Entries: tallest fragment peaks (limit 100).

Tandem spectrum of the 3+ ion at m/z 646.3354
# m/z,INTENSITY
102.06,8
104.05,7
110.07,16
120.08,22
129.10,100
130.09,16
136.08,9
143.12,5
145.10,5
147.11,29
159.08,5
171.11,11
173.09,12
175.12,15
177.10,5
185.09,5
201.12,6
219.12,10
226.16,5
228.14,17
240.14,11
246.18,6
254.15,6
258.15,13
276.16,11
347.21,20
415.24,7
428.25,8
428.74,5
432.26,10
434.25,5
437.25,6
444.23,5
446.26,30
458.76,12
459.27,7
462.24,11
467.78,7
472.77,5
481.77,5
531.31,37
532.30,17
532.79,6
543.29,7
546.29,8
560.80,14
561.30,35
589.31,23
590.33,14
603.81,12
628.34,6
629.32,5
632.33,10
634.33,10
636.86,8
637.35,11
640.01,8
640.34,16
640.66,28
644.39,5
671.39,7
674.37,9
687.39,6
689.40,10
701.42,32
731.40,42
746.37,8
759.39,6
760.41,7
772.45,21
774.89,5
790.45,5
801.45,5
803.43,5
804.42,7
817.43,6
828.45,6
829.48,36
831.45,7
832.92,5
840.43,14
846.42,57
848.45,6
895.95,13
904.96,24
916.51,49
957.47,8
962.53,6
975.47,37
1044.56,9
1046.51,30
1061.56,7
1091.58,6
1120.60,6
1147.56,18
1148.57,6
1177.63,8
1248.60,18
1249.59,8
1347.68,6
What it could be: {"KEGFKVTTAEDGLDGLEK": 0.99}
Calculated monoisotopic mass: 1935.9789 Da | Intensity explained: 57% | Bonds covered: 16 of 17 | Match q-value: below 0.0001 | Protein's organism: Nitratidesulfovibrio vulgaris | Order not fixed by the main ion series: G3-F4
Fragment assignments: 102.06 [E immonium], 120.08 [F immonium], 129.10 [y1-H2O], 130.09 [y1-NH3], 143.12 [int GL-CO], 145.10 [int TA-CO], 147.11 [y1], 171.11 [int GL], 173.09 [int TA], 201.12 [int VT], 240.14 [b2-H2O], 258.15 [b2], 276.16 [y2], 428.25 [y4-H2O], 432.26 [int GFKV], 437.25 [b8-H2O++], 444.23 [b4-H2O], 446.26 [y4], 462.24 [b4], 472.77 [b9-H2O++], 481.77 [b9++], 546.29 [b10++], 561.30 [y5], 590.33 [b5], 603.81 [b11++], 640.34 [parent-H2O+++], 640.66 [parent-NH3+++], 671.39 [b6-H2O], 674.37 [y6], 689.40 [b6], 731.40 [y7], 746.37 [b14++], 774.89 [b15++], 790.45 [b7], 840.43 [y16++], 846.42 [y8], 895.95 [b17++], 904.96 [y17++], 957.47 [y9-H2O], 962.53 [b9], 975.47 [y9], 1046.51 [y10], 1091.58 [b10], 1147.56 [y11], 1248.60 [y12], 1347.68 [y13]

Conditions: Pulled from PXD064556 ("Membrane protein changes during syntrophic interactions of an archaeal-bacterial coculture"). Species listed for the study: Nitratidesulfovibrio vulgaris str. Hildenborough and Methanococcus maripaludis S2. The sample: material: whole cells; medium: CCMA medium, anaerobic, 37 °C; time: stationary phase. The protease here was trypsin. Precursors were fragmented using HCD; instrument: Orbitrap Exploris 480.